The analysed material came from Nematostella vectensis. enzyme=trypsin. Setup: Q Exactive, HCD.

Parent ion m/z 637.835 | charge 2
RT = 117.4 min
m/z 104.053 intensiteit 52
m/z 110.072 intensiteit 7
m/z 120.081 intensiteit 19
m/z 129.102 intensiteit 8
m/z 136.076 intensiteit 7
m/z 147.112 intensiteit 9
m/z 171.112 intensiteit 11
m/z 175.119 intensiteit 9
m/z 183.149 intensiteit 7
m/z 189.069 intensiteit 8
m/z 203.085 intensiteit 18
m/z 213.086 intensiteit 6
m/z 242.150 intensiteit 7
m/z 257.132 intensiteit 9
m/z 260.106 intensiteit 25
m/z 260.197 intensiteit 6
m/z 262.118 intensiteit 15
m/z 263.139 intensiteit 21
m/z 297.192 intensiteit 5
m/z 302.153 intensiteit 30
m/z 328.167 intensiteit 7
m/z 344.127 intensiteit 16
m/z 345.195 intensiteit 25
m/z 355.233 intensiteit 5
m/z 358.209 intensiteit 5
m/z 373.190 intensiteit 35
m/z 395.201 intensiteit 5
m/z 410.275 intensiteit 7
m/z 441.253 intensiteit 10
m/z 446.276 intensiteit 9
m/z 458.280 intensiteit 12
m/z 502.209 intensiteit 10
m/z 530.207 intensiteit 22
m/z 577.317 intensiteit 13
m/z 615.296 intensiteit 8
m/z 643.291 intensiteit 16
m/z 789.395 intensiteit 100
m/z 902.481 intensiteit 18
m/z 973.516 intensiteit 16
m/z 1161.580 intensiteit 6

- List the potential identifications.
  LGMAIPDMWIK, very strong, 99%

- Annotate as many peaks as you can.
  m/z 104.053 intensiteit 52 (imm M)
m/z 110.072 intensiteit 7 (unassigned)
m/z 120.081 intensiteit 19 (unassigned)
m/z 129.102 intensiteit 8 (y1-H2O)
m/z 136.076 intensiteit 7 (unassigned)
m/z 147.112 intensiteit 9 (y1)
m/z 171.112 intensiteit 11 (b2)
m/z 175.119 intensiteit 9 (unassigned)
m/z 183.149 intensiteit 7 (unassigned)
m/z 189.069 intensiteit 8 (internal GM)
m/z 203.085 intensiteit 18 (internal MA)
m/z 213.086 intensiteit 6 (internal PD)
m/z 242.150 intensiteit 7 (unassigned)
m/z 257.132 intensiteit 9 (unassigned)
m/z 260.106 intensiteit 25 (internal GMA)
m/z 260.197 intensiteit 6 (y2)
m/z 262.118 intensiteit 15 (unassigned)
m/z 263.139 intensiteit 21 (unassigned)
m/z 297.192 intensiteit 5 (unassigned)
m/z 302.153 intensiteit 30 (b3)
m/z 328.167 intensiteit 7 (unassigned)
m/z 344.127 intensiteit 16 (internal PDM)
m/z 345.195 intensiteit 25 (a4)
m/z 355.233 intensiteit 5 (unassigned)
m/z 358.209 intensiteit 5 (unassigned)
m/z 373.190 intensiteit 35 (b4)
m/z 395.201 intensiteit 5 (y6++)
m/z 410.275 intensiteit 7 (unassigned)
m/z 441.253 intensiteit 10 (unassigned)
m/z 446.276 intensiteit 9 (y3)
m/z 458.280 intensiteit 12 (unassigned)
m/z 502.209 intensiteit 10 (unassigned)
m/z 530.207 intensiteit 22 (internal PDMW)
m/z 577.317 intensiteit 13 (y4)
m/z 615.296 intensiteit 8 (unassigned)
m/z 643.291 intensiteit 16 (internal PDMWI)
m/z 789.395 intensiteit 100 (y6)
m/z 902.481 intensiteit 18 (y7)
m/z 973.516 intensiteit 16 (y8)
m/z 1161.580 intensiteit 6 (y10)

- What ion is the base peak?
  m/z 789.395 corresponds to y6, i.e. the last 6 residues (PDMWIK), charge 1+.

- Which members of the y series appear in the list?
  y1, y2, y3, y4, y6, y7, y8 and y10.

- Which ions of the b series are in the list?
  b2, b3 and b4.